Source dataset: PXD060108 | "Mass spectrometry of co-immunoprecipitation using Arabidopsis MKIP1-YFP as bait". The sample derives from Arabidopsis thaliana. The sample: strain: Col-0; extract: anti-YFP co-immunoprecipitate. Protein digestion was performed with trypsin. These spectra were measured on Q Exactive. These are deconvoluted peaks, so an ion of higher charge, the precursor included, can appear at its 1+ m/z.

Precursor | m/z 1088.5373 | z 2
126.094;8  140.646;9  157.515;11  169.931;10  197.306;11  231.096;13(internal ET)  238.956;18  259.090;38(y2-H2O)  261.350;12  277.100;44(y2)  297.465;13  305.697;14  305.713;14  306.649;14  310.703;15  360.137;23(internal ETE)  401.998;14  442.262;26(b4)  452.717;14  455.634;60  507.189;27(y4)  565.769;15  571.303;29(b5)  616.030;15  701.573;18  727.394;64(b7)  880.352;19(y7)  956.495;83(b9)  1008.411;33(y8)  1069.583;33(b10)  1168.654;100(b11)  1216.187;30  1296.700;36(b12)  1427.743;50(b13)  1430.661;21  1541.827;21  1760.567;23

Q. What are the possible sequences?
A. KEIAEGVTQIVQMLETEEE
Confidence: 99%

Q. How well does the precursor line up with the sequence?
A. Calculated m/z 1088.5381 implies an error of -0.8 ppm.